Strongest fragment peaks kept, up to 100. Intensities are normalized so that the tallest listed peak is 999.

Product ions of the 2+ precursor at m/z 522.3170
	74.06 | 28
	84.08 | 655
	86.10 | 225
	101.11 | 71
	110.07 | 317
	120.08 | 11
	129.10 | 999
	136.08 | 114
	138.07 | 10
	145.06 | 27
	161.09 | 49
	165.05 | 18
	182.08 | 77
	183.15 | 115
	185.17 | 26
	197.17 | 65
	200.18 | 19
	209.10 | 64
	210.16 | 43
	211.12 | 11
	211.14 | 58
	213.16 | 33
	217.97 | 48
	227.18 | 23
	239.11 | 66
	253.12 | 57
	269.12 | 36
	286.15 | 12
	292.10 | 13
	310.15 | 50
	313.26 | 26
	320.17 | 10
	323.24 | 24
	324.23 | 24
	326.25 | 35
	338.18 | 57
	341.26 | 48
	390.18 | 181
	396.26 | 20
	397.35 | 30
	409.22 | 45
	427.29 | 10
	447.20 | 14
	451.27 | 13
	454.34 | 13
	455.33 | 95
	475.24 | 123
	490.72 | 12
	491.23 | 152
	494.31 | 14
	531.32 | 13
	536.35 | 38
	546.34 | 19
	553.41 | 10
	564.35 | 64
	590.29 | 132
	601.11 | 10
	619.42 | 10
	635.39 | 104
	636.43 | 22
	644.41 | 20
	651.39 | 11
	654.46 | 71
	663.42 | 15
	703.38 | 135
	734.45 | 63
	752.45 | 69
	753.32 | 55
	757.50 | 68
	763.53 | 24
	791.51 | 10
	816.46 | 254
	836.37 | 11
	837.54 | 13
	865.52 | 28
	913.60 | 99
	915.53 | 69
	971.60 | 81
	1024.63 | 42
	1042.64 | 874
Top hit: KVIIVTHAY
Conf.: firm, 99%
Also possible: none
Modified residues: none; Chemical formula: C50H82N12O12; Calculated monoisotopic mass: 1042.6175 Da; Error: +1.8 ppm; Matched intensity: 43%; Cleavages seen: 8 of 8; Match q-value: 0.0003; Observed mass: 1042.619 Da
Identified fragments: T immonium = 74.06, K-17 immonium = 84.08, L/I immonium = 86.10, a1 = 101.11, H immonium = 110.07, Y immonium = 136.08, y1 = 182.08, a2 = 200.18, b2-18 = 210.16, b2-17 = 211.14, y2 = 253.12, int(THA) = 310.15, a3 = 313.26, int(VTH-18) = 320.17, b3-18 = 323.24, b3-17 = 324.23, int(VII) = 326.25, int(VTH) = 338.18, b3 = 341.26, y3 = 390.18, b7(2+) = 396.26, int(VTHA) = 409.22, int(IIVT) = 427.29, int(IVTH) = 451.27, b4 = 454.34, y4 = 491.23, b5 = 553.41, b6 = 654.46, y6 = 703.38, b7 = 791.51, y7 = 816.46, y8 = 915.53

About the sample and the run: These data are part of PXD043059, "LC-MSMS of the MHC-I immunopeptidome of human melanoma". Origin (species): Homo sapiens. Recorded for this sample: extract: MHC class I immunoprecipitated peptides. Protease: none. Acquired on orbitrap.